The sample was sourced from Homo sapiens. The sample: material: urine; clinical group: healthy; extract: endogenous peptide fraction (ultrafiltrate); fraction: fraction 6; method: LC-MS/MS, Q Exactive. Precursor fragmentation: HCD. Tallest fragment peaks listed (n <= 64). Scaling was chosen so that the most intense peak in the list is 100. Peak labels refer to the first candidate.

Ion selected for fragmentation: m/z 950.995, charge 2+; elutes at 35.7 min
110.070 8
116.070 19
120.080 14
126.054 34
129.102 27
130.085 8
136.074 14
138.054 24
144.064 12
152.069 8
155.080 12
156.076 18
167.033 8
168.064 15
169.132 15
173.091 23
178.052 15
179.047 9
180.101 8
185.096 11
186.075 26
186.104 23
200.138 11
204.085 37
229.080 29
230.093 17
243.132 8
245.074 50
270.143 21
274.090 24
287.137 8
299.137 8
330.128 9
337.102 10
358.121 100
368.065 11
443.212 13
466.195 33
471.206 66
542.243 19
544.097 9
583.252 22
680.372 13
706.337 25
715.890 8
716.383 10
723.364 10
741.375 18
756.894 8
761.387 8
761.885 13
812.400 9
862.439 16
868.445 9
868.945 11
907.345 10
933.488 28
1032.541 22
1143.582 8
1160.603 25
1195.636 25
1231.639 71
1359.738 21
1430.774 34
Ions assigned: b3 (358.121), y12 (1231.639), b4 (471.206), internal-DE (245.074), y14 (1430.774), b2 (229.080), y9 (933.488), b11 (1195.636), y11 (1160.603), y7 (706.337), y10 (1032.541), y13 (1359.738), b5 (542.243), b7 (741.375), y8 (862.439), imm F (120.080), y13 2+ (680.372), a4 (443.212), b15 2+ isotope (761.885), internal-PG (155.080), internal-AK (200.138), b17 2+ isotope (868.945), b7-H2O (723.364), a3 (330.128), b17 2+ (868.445), internal-EI (243.132), y11-NH3 (1143.582), b15 2+ (761.387), y14 2+ (715.890)
Proposed peptide: [Acetyl]-ADEIAKAQVARPGGDTIF [99%]
Intensity explained: 55%
Organism: Homo sapiens